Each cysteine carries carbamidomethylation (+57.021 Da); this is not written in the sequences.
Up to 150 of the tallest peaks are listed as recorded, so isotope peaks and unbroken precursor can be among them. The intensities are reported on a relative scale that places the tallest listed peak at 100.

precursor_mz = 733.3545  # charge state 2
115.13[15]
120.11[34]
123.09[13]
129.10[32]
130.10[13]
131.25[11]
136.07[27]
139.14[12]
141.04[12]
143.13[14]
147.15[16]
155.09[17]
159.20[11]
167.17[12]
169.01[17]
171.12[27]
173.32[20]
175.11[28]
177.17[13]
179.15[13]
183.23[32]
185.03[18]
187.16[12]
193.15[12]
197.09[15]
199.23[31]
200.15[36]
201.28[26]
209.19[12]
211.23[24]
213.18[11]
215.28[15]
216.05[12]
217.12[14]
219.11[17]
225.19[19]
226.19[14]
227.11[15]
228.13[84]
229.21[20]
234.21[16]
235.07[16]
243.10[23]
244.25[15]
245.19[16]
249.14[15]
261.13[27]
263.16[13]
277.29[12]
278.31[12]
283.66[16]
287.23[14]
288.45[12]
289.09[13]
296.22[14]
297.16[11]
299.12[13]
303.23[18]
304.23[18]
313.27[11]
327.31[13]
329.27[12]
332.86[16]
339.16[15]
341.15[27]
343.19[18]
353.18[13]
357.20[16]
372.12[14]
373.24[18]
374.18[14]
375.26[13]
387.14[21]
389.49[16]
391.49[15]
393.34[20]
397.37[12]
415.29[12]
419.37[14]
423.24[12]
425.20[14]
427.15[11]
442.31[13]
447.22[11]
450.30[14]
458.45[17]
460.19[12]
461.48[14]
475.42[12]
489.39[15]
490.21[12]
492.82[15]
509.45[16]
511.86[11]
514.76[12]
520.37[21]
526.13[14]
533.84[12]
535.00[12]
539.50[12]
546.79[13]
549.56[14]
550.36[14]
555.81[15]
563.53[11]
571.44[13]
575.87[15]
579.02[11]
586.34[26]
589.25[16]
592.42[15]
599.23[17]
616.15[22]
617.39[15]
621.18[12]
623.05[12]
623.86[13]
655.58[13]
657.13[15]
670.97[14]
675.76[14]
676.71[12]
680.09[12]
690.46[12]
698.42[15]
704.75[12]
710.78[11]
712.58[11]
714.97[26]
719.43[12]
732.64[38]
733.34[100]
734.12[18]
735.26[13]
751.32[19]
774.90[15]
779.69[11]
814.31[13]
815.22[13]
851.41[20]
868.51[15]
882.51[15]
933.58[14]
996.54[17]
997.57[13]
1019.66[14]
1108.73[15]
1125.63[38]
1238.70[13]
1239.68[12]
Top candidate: INLENMFDDINK
Reliability: 0.99
Modified residues: none | Elemental formula: C63H100N16O22S | Calculated mass: 1464.6919 Da | Explained intensity: 15% | Bond coverage: 6 of 11 | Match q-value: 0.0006 | Observed mass: 1464.694 Da
Fragment annotation: 147.15 -> y1 | 261.13 -> y2 | 374.18 -> y3 | 751.32 -> y6 | 1125.63 -> y9 | 228.13 -> b2 | 341.15 -> b3 | 129.10 -> y1-H2O | 243.10 -> y2-H2O | 357.20 -> y3-NH3 | 200.15 -> a2 | 313.27 -> a3 | 120.11 -> immonium F

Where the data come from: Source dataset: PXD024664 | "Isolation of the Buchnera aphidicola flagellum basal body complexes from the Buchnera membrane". Material from Buchnera aphidicola str. APS (Acyrthosiphon pisum) was analysed. Experimental condition: strain: APS (symbiont of Acyrthosiphon pisum); material: Buchnera cells isolated from pea aphids; host: Acyrthosiphon pisum line LSR1, 4th instar. The digesting enzyme was trypsin. Measurements were performed with Orbitrap Fusion as the instrument. Low-resolution MS/MS; allow 0.5 m/z on fragment masses.